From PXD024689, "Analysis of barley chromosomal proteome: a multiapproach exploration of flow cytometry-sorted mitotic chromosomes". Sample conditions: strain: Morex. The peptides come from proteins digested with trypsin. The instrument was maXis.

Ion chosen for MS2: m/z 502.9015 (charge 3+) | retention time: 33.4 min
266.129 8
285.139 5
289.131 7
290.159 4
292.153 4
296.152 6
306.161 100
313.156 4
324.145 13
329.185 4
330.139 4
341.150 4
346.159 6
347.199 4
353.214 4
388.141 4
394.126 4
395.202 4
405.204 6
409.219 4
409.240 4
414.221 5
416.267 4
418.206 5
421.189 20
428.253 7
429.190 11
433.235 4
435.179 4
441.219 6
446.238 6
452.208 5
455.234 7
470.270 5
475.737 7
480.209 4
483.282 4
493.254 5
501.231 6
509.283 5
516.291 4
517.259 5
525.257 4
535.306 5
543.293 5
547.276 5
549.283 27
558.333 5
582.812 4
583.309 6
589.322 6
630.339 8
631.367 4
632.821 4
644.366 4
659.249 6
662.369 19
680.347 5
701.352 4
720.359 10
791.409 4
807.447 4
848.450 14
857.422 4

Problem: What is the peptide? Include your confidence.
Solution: DDYQHWIKDMR
Confidence in the match: 99%

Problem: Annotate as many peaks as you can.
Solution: 306.161 -> y2 | 421.189 -> y3 | 549.283 -> y4 | 662.369 -> y5 | 848.450 -> y6 | 493.254 -> y7++ | 394.126 -> b3 | 659.249 -> b5 | 266.129 -> int. QH | 296.152 -> int. HW-CO | 324.145 -> int. HW | 429.190 -> int. YQH | 452.208 -> int. QHW | 543.293 -> int. WIKD

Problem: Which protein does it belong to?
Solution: Uncharacterized protein (LOC123424686, A0A8I6WGR6), residues 227 to 237 (other genes whose proteins hold it: 2).